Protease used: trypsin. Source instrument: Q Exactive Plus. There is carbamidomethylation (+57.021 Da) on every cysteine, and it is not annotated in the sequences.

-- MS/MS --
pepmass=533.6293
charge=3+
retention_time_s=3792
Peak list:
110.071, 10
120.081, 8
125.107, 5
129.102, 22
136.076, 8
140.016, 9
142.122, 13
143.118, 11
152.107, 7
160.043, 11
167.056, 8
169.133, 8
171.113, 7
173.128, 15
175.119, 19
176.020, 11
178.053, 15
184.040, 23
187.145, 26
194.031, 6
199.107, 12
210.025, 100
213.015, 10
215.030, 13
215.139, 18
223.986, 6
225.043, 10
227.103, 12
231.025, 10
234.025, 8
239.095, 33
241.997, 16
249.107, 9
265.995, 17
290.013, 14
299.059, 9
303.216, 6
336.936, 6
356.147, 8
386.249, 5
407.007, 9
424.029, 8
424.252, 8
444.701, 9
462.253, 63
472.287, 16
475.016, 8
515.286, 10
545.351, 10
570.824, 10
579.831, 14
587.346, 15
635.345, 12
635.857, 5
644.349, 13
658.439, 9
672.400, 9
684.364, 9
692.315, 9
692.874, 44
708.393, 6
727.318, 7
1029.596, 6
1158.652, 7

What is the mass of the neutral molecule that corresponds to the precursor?
1597.866 Da, from (m/z − 1.00728) × 3.

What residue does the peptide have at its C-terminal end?
R, that is, arginine.

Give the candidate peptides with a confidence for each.
LTPEEEEILNKKR
Probability: 99%

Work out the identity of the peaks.
| m/z | ion |
|---|---|
| 175.119 | y1 |
| 187.145 | a2 |
| 215.139 | b2 |
| 303.216 | y2 |
| 356.147 | int PEE |
| 462.253 | y11+++ |
| 545.351 | y4 |
| 570.824 | y9-H2O++ |
| 579.831 | y9++ |
| 635.345 | y10-H2O++ |
| 644.349 | y10++ |
| 658.439 | y5 |
| 684.364 | y11-NH3++ |
| 692.874 | y11++ |
| 727.318 | int PEEEEI |
| 1029.596 | y8 |
| 1158.652 | y9 |